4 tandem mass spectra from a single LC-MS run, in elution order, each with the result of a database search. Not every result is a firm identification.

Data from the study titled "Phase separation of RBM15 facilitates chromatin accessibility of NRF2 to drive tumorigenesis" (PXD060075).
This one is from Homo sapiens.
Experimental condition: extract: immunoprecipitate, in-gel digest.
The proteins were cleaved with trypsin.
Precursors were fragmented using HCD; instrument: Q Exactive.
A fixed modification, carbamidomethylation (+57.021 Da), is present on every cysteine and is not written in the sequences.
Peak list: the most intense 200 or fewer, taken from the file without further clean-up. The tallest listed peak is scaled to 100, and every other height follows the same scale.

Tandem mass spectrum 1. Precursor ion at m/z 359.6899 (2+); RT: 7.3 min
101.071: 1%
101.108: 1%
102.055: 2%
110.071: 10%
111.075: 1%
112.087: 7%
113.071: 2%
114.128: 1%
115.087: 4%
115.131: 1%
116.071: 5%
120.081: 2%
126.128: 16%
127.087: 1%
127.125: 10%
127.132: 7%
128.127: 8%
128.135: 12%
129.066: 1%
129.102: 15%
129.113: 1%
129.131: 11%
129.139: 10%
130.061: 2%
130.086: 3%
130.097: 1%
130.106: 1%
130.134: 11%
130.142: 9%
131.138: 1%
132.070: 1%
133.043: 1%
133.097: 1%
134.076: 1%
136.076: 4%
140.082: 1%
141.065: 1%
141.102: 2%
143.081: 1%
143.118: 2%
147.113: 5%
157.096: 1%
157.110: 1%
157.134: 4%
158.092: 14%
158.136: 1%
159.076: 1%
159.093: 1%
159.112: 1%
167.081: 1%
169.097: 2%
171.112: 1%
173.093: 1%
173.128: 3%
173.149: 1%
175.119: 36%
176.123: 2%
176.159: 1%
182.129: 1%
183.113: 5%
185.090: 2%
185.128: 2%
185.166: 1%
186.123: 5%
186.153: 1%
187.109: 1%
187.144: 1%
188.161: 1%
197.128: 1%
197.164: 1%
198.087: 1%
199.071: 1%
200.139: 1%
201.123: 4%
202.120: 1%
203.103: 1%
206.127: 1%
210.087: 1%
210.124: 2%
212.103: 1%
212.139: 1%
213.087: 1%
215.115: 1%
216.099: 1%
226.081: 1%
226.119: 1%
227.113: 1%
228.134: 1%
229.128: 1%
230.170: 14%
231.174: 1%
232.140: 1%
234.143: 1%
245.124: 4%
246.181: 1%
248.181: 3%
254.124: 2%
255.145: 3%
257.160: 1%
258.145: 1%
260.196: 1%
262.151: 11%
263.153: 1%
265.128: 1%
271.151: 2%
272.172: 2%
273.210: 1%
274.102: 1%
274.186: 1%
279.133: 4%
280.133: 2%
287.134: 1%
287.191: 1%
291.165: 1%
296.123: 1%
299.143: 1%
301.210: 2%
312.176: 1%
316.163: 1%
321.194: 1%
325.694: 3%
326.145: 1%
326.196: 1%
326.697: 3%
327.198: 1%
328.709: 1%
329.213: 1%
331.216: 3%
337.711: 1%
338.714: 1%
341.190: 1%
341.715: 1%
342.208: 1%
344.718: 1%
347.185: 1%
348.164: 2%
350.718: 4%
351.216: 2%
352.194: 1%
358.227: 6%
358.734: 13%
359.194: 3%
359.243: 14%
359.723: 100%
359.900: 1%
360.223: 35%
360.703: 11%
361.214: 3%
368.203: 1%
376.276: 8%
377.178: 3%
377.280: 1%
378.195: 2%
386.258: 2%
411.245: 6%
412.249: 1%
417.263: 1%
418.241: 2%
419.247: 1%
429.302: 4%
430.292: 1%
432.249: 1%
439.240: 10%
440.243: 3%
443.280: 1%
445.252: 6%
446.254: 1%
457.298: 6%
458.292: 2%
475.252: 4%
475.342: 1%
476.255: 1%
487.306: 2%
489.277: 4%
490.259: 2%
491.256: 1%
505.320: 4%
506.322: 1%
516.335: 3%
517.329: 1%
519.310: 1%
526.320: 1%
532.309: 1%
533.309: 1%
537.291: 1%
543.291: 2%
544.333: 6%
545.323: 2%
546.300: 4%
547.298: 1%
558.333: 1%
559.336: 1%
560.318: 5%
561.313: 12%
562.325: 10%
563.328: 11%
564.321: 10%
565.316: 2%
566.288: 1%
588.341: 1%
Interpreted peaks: 101.108 (a1) | 129.102 (y1-H2O) | 130.086 (y1-NH3) | 147.113 (y1) | 226.119 (b2-H2O) | 229.128 (y5-H2O++) | 234.143 (y2) | 287.134 (y6-NH3++) | 291.165 (y3) | 378.195 (y4) | 475.252 (y5) | 476.255 (y5 isotope)
Top hit: KDPSGSK (prob. 0.85)
Molecular formula: C29H51N9O12 | Theoretical neutral mass: 717.3657 Da | Precursor mass error: -0.7 ppm | Protein match: Tuftelin-interacting protein 11 (TFIP11, Q9UBB9) | Residues the ladder does not order: K1-D2

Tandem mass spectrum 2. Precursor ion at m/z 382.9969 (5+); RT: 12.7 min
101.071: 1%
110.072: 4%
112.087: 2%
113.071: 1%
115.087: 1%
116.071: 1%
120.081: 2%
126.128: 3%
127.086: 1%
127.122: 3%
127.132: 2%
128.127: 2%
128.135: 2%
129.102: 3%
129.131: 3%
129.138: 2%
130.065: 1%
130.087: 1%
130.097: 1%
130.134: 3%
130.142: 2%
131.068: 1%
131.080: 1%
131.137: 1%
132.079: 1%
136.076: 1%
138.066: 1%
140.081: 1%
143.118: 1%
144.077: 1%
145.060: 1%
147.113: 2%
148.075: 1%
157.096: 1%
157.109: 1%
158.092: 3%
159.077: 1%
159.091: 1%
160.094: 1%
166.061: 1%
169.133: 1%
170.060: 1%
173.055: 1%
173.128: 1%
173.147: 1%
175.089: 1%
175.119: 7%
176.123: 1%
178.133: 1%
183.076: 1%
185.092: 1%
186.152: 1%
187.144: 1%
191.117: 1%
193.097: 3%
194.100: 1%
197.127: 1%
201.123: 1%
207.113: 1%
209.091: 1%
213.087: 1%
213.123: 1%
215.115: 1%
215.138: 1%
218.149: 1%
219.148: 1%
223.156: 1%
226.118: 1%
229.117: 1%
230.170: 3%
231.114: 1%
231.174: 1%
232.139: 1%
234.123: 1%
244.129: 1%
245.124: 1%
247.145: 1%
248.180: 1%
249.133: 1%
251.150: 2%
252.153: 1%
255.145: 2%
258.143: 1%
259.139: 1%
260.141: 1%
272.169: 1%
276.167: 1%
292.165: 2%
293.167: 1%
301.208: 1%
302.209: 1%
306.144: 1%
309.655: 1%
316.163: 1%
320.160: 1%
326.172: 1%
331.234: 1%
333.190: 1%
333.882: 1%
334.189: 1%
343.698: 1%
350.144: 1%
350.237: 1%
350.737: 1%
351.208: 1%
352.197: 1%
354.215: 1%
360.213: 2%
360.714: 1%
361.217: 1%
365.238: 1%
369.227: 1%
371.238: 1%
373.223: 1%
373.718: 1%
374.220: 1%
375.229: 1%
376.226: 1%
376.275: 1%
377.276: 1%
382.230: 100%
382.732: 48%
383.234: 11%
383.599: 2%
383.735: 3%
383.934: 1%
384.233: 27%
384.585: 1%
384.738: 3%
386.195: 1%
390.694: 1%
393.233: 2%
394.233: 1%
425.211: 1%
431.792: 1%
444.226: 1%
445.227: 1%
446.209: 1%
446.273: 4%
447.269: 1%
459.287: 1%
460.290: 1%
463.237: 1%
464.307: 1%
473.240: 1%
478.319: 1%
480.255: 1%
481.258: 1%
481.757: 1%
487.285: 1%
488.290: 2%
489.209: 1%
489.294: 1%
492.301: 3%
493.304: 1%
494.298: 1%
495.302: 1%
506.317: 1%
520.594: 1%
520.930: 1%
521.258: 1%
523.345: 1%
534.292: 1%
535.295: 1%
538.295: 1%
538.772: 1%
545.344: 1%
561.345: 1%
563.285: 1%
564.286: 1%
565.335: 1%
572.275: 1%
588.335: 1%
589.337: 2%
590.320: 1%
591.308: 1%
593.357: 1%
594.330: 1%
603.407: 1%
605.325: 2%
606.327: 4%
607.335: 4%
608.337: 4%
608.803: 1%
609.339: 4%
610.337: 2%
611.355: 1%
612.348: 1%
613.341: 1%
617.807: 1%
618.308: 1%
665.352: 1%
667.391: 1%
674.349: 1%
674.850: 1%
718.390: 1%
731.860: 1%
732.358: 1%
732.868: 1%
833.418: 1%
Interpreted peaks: 101.071 (immonium Q) | 110.072 (immonium H) | 129.102 (y1-H2O) | 130.087 (y1-NH3) | 147.113 (y1) | 159.091 (immonium W) | 160.094 (immonium W isotope) | 187.144 (a2) | 197.127 (b2-H2O) | 215.138 (b2) | 316.163 (y2-NH3) | 333.190 (y2) | 334.189 (b3-H2O) | 352.197 (b3) | 444.226 (y3-NH3) | 445.227 (y3-NH3 isotope) | 481.258 (y7++) | 481.757 (y7++ isotope) | 520.594 (y13+++) | 520.930 (y13+++ isotope) | 538.772 (y8++) | 608.803 (y10-H2O++) | 617.807 (y10++) | 618.308 (y10++ isotope) | 674.349 (y11++) | 674.850 (y11++ isotope) | 718.390 (y5) | 731.860 (y12++) | 732.358 (y12++ isotope) | 833.418 (y6)
Top hit: TLHPDLGTDKDKEQWK (prob. 0.90)
Molecular formula: C84H131N23O28 | Theoretical neutral mass: 1909.9534 Da | Precursor mass error: -2.8 ppm | Protein match: L-lactate dehydrogenase A chain (LDHA, P00338) | Residues the ladder does not order: T1-L2, G7-T8, K12-Q14

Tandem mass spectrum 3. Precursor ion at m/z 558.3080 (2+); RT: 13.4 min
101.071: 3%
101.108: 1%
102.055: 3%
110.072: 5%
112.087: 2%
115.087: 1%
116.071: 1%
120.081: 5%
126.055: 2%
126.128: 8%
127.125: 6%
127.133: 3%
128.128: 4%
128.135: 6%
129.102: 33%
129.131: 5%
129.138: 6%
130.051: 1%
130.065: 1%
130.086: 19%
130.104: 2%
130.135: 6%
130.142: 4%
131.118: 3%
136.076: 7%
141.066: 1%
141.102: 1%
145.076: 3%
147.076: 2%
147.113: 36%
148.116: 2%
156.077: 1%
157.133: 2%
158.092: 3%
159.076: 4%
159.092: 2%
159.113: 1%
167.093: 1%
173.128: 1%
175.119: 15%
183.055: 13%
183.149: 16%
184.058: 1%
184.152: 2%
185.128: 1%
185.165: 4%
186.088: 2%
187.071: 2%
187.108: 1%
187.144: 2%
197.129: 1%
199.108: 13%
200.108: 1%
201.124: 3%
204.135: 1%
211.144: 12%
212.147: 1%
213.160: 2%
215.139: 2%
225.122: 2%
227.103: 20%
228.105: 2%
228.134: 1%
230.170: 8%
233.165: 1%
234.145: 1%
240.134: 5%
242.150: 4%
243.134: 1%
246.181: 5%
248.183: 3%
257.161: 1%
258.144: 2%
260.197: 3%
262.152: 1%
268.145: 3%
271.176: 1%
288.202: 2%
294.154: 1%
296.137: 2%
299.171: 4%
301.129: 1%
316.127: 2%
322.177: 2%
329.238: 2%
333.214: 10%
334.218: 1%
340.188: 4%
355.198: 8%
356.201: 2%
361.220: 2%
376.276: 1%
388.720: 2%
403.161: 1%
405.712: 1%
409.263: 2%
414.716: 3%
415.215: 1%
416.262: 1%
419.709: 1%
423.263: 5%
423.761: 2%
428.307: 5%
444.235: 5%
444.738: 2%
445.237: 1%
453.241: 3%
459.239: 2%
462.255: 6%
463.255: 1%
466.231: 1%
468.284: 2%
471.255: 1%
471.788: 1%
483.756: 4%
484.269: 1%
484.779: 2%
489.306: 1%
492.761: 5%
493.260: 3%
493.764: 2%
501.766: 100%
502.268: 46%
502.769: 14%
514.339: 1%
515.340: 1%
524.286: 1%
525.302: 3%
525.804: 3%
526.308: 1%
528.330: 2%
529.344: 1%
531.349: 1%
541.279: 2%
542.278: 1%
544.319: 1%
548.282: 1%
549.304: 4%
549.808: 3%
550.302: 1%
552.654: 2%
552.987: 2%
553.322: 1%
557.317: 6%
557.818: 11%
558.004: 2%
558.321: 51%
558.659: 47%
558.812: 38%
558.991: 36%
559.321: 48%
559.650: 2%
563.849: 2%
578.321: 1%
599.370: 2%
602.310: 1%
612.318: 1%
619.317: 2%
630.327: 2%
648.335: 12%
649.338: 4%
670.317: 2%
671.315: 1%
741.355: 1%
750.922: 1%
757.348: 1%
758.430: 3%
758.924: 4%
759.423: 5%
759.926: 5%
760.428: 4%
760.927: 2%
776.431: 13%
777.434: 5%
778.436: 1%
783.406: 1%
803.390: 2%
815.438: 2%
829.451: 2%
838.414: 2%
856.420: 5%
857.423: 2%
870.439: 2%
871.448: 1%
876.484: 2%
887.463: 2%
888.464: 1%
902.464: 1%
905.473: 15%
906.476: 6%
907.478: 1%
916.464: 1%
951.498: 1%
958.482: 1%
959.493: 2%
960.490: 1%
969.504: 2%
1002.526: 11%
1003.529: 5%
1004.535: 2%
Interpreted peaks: 101.108 (immonium K) | 102.055 (immonium E) | 129.102 (y1-H2O) | 130.086 (y1-NH3) | 147.113 (y1) | 148.116 (y1 isotope) | 159.092 (immonium W) | 159.113 (internal-SV-CO) | 183.149 (a2) | 184.152 (a2 isotope) | 187.108 (internal-SV) | 199.108 (internal-PE-CO) | 211.144 (b2) | 212.147 (b2 isotope) | 227.103 (internal-PE) | 228.105 (internal-PE isotope) | 240.134 (internal-EK-H2O) | 246.181 (y2) | 258.144 (internal-EK) | 316.127 (internal-WE) | 322.177 (b3-H2O) | 333.214 (y3) | 334.218 (y3 isotope) | 340.188 (b3) | 355.198 (internal-PEK) | 356.201 (internal-PEK isotope) | 388.720 (y6++) | 403.161 (internal-WES) | 444.235 (y7-H2O++) | 444.738 (y7-H2O++ isotope) | 445.237 (y7-H2O++ 2nd isotope) | 453.241 (y7++) | 462.255 (y4) | 463.255 (y4 isotope) | 468.284 (b4) | 492.761 (y8-H2O++) | 493.260 (y8-H2O++ isotope) | 493.764 (y8-H2O++ 2nd isotope) | 501.766 (y8++) | 502.268 (y8++ isotope) | 502.769 (y8++ 2nd isotope) | 541.279 (internal-PEKW) | 542.278 (internal-PEKW isotope) | 549.304 (precursor-H2O++) | 549.808 (precursor-H2O++ isotope) | 630.327 (y5-H2O) | 648.335 (y5) | 649.338 (y5 isotope) | 670.317 (internal-PEKWE) | 671.315 (internal-PEKWE isotope) | 757.348 (internal-PEKWES) | 776.431 (y6) | 777.434 (y6 isotope) | 778.436 (y6 2nd isotope) | 783.406 (b6) | 870.439 (b7) | 871.448 (b7 isotope) | 887.463 (y7-H2O) | 888.464 (y7-H2O isotope) | 905.473 (y7) | 906.476 (y7 isotope) | 907.478 (y7 2nd isotope) | 951.498 (b8-H2O) | 969.504 (b8) | 1002.526 (y8) | 1003.529 (y8 isotope) | 1004.535 (y8 2nd isotope)
Top hit: LPEKWESVK (prob. 0.99)
Molecular formula: C52H82N12O15 | Theoretical neutral mass: 1114.6023 Da | Precursor mass error: -0.7 ppm | Protein match: Ribosomal L1 domain-containing protein 1 (RSL1D1, O76021) | Residues the ladder does not order: none

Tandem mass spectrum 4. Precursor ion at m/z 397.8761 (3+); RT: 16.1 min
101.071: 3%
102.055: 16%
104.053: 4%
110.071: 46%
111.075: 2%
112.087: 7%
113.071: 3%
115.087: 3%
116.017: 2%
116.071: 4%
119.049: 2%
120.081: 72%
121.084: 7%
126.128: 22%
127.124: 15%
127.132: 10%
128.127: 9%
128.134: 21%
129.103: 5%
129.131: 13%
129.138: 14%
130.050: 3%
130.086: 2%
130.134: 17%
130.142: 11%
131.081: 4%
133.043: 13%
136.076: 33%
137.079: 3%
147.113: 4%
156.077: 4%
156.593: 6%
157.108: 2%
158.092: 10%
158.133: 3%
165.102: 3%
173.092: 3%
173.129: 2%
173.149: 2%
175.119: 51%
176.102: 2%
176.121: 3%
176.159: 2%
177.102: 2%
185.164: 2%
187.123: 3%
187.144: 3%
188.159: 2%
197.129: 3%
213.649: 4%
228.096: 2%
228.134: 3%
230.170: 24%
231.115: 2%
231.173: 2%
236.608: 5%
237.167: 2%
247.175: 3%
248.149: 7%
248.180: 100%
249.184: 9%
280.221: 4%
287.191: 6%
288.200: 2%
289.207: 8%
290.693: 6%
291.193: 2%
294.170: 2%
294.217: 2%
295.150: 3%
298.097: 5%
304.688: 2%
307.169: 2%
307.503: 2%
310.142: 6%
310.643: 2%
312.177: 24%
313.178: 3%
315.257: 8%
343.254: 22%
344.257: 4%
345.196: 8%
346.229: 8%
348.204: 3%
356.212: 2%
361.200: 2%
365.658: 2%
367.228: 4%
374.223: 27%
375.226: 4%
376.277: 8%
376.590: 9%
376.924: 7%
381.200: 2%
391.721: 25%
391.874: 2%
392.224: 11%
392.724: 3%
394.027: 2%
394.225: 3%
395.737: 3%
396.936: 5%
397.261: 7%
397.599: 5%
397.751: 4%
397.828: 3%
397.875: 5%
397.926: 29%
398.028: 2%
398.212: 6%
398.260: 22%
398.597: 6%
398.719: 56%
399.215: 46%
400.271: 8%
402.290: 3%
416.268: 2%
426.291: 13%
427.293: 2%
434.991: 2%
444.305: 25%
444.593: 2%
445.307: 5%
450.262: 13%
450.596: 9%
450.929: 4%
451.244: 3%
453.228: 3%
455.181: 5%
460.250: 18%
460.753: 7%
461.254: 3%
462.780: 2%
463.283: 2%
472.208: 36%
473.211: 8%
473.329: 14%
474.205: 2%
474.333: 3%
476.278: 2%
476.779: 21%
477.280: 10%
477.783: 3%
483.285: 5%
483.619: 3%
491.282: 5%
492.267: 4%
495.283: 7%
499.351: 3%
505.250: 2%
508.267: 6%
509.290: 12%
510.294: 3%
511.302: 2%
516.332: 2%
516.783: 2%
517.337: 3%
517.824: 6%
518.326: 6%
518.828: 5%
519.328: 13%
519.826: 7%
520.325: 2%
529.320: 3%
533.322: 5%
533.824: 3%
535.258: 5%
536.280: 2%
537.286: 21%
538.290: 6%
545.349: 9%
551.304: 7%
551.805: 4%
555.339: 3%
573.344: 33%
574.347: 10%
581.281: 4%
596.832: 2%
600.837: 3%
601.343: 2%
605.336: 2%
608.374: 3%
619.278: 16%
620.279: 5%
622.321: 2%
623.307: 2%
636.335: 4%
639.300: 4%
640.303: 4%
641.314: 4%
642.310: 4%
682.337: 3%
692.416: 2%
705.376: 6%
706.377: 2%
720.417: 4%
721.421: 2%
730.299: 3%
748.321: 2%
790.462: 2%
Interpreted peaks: 102.055 (immonium E) | 112.087 (immonium R-NH3) | 120.081 (immonium F) | 121.084 (immonium F isotope) | 157.108 (y1-H2O) | 158.092 (y1-NH3) | 175.119 (y1) | 176.121 (y1 isotope) | 391.874 (precursor-H2O+++) | 397.875 (precursor+++) | 398.212 (precursor+++ isotope) | 472.208 (b5) | 473.211 (b5 isotope) | 555.339 (y4-H2O) | 573.344 (y4) | 574.347 (y4 isotope) | 619.278 (b6) | 620.279 (b6 isotope) | 720.417 (y5) | 721.421 (y5 isotope)
Top hit: TPSGEFLERR (prob. 0.55)